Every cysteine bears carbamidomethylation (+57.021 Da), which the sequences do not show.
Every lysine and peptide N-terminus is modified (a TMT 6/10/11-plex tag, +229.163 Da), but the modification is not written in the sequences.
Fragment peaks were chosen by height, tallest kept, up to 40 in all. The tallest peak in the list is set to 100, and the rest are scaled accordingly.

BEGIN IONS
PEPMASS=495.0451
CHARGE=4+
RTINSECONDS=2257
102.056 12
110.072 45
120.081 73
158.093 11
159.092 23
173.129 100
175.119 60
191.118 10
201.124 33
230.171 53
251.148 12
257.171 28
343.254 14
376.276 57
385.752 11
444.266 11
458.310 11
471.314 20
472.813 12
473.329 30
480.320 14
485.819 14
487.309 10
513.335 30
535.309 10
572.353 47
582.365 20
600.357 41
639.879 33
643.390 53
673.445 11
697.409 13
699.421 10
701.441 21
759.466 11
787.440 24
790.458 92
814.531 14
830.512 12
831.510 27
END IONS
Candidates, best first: {"LQEVDGFEKPK": "99%"}
Monoisotopic mass: 1976.1551 Da | Mass error: -1.9 ppm | Backbone bonds with an ion: 8 of 10 | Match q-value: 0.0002 | Precursor neutral mass: 1976.151 Da | Residues whose order the peaks leave open: G6-F7, E8-K9
What each peak is: imm E at 102.056, imm F at 120.081, cleaved tag at 230.171, b1 at 343.254, y1 at 376.276, b2 at 471.314, y2 at 473.329, y4 2+ at 480.320, y6 2+ at 582.365, b3 at 600.357, y7 2+ at 639.879, b4 at 699.421

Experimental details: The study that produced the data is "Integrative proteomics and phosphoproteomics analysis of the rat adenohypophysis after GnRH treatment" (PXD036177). Species: Rattus norvegicus. Recorded for this sample: material: adenohypophysis; multiplexed conditions: negative control and GnRH (gonadorelin) treated. The proteins underwent trypsin digestion. The fragmentation method was HCD, and the measurements were made on Q Exactive HF.